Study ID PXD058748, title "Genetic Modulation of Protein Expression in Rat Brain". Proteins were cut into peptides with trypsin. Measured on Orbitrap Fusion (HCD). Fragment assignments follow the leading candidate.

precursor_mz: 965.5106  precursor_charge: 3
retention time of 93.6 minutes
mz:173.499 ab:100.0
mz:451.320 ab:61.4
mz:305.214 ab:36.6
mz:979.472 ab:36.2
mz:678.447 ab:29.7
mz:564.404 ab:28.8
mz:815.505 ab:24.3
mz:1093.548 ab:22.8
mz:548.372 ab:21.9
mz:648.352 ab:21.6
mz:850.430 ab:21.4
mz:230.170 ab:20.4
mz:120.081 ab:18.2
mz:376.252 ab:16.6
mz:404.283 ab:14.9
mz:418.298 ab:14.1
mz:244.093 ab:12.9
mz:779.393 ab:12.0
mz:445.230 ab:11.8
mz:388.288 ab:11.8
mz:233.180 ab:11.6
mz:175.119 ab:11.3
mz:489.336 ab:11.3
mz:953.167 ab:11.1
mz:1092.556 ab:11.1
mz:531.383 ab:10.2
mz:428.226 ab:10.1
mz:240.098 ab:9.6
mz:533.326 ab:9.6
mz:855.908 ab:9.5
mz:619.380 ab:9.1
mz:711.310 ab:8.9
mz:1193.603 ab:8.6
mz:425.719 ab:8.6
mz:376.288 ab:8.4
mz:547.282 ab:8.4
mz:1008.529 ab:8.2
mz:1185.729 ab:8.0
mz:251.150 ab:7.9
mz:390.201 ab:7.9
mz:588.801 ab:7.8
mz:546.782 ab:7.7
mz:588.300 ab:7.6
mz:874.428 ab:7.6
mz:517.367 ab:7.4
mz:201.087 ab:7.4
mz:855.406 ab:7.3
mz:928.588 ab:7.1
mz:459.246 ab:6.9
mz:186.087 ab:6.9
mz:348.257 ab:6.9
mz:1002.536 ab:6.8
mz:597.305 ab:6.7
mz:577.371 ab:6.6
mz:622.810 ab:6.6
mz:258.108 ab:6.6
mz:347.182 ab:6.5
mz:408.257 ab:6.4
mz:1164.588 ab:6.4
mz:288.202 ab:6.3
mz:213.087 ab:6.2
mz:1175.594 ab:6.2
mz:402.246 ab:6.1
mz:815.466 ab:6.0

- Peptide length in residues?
  Residues: 20.

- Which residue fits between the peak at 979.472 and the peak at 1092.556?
  The gap comes to 113.084. The residue that fits is leucine or isoleucine (L/I), residue mass 113.084.

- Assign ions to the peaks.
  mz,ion
451.320,y1
305.214,intact tag
979.472,b6
678.447,y3
564.404,y2
815.505,y4
648.352,b3
850.430,b5
404.283,b1
779.393,b4
1092.556,b7
533.326,b2
1193.603,b8
376.288,a1
1185.729,y8
928.588,y5
408.257,y4 2+
1175.594,b8-H2O

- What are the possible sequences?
  (tmtpro)-VEDMAELTC(cam)LNEASVLHNLK(tmtpro)
ID confidence: 0.99